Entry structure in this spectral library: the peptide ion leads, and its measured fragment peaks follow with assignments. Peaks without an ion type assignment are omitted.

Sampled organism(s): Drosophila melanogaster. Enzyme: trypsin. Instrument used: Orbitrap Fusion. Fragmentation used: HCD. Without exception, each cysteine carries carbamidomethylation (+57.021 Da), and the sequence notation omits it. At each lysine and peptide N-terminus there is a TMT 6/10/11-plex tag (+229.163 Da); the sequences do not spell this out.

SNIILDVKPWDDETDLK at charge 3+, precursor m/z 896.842
230.170 = 100.0 "whole tag", 317.202 = 11.5 "b1", 376.275 = 33.9 "y1", 431.245 = 23.8 "b2", 489.359 = 31.9 "y2"
516.335 = 15.4 "a3", 544.328 = 24.8 "b3", 657.410 = 19.5 "b4", 671.428 = 17.7 "b8++", 770.497 = 8.2 "b5"
834.475 = 12.4 "y5", 885.524 = 39.1 "b6", 902.499 = 8.6 "y11++", 903.000 = 16.5 "y11++ 13C", 949.503 = 13.0 "y6"
1347.662 = 21.1 "y9", 1348.663 = 23.2 "y9 13C"
How sure: 99%